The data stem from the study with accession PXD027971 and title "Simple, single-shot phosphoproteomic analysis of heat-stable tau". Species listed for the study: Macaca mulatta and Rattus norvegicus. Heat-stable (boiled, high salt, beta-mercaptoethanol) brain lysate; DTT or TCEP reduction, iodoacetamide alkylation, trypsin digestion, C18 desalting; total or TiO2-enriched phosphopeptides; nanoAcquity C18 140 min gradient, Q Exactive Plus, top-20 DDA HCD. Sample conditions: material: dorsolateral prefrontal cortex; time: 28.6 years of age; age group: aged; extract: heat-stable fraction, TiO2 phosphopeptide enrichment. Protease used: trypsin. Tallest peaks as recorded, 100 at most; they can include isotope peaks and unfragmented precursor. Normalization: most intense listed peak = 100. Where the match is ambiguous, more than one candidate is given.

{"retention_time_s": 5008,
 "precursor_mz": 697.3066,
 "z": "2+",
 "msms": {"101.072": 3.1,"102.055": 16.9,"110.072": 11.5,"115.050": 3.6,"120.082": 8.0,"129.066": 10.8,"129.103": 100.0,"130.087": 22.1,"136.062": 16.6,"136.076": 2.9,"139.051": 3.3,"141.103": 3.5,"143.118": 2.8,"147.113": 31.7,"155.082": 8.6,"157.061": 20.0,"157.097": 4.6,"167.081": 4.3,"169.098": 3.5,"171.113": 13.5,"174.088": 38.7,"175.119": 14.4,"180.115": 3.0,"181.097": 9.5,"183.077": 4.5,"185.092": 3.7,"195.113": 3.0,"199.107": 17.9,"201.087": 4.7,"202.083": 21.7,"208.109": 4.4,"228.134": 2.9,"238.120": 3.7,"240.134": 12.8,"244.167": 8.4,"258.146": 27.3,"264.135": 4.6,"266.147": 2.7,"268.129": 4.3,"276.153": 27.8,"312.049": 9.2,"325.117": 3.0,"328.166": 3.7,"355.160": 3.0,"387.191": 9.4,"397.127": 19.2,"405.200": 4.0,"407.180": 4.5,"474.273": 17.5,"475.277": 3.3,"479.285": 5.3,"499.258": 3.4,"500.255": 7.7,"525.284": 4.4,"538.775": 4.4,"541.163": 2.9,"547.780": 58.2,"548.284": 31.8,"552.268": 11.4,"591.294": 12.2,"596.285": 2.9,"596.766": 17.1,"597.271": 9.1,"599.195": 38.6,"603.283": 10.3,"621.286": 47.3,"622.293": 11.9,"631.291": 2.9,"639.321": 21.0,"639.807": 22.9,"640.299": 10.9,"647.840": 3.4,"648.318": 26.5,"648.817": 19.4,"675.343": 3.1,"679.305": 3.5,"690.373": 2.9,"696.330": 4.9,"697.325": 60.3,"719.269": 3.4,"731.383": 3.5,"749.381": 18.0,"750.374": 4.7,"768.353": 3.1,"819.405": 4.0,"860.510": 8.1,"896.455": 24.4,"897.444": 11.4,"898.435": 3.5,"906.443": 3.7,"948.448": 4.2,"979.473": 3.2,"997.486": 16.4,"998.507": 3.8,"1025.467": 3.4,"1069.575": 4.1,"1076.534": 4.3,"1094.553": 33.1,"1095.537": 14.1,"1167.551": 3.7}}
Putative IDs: {"NSPTFKS[Phospho]FEEK": "99%"}
Modified residues: phosphorylation on S7; Formula: C59H89N14O23P; Theoretical neutral mass: 1392.5963 Da; Error: +1.7 ppm; Cleavages seen: 6 of 10; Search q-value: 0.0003; Residues the ladder does not order: N1-S2, P3-K6
Fragment ions:
- E immonium, 102.055
- F immonium, 120.082
- y1-H2O+, 129.103
- y1-NH3+, 130.087
- y1+, 147.113
- SP-CO internal, 157.097
- SP-H2O internal, 167.081
- PT-CO internal, 171.113
- a2+, 174.088
- PT-H2O internal, 181.097
- SP internal, 185.092
- PT internal, 199.107
- b2+, 202.083
- y2-H2O+, 258.146
- y2+, 276.153
- y3-H2O+, 387.191
- y3+, 405.200
- PTFK internal, 474.273
- PTFK internal 13C, 475.277
- y8-H3PO4++, 499.258
- y9-H3PO4++, 547.780
- y9-H3PO4++ 13C, 548.284
- y4+, 552.268
- y10-H3PO4++, 591.294
- y9++, 596.766
- y9++ 13C, 597.271
- y5-H3PO4+, 621.286
- y5-H3PO4+ 13C, 622.293
- y10-H2O++, 631.291
- precursor-H3PO4++, 648.318
- precursor-H3PO4++ 13C, 648.817
- b6+, 675.343
- y5+, 719.269
- y6-H3PO4+, 749.381
- y7-H3PO4+, 896.455
- y8-H3PO4+, 997.486
- y9-H3PO4+, 1094.553